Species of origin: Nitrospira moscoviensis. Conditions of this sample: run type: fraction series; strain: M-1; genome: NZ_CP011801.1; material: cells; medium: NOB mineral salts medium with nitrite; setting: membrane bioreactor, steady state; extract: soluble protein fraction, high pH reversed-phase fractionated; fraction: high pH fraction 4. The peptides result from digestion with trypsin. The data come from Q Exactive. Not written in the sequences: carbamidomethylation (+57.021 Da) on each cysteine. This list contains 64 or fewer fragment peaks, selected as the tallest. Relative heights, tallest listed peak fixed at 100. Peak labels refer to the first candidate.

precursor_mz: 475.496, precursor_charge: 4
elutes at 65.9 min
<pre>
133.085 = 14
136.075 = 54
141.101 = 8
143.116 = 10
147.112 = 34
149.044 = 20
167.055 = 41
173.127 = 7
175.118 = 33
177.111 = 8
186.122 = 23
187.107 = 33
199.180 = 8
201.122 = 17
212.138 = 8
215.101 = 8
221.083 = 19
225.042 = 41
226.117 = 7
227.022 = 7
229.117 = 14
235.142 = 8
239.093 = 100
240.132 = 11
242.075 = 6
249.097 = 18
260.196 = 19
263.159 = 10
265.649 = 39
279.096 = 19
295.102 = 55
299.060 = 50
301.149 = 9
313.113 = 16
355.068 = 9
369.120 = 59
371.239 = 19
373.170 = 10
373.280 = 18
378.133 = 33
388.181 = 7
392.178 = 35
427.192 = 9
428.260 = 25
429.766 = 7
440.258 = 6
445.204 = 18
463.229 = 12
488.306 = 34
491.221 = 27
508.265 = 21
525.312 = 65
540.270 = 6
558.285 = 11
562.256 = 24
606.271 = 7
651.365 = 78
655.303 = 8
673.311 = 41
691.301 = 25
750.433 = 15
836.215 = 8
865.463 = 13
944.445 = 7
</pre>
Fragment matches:
m/z 175.118: y1 +R
m/z 371.239: y3 +PV
m/z 186.122: y3^2
m/z 428.260: y4 +G
m/z 525.312: y5 +P
m/z 263.159: y5^2
m/z 249.097: b2 +(-17.03)-QH
m/z 378.133: b3 +E
m/z 491.221: b4 +L
m/z 562.256: b5 +A
m/z 691.301: b6 +E
m/z 944.445: b9-H2O
m/z 463.229: a4
Top candidate: (-17.03)-QHELAELGTVANQPGPVR, 99%
Modifications: cyclisation to pyroglutamate on the N-terminus | Monoisotopic mass: 1897.9646 Da | Intensity explained: 22% | Backbone bonds with an ion: 9 of 17 | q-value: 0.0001 | Protein: DUF3209 domain-containing protein (NITMOv2_1591, A0A0K2GAP3) | Taxon: Nitrospira moscoviensis | Precursor neutral mass: 1897.955 Da | Residues the ladder does not order: Q1-H2, L7-Q13, P16-V17
Apparently also in the isolation window: GKDSGLDVYDLIK (3+, m/z 474.92): y1 147.112, y2 260.196, b3 301.149, y3 373.280, b4 388.181, b5 445.204, y4 488.306, b6 558.285, y5 651.365, b7 673.311, y6 750.433, y7 865.463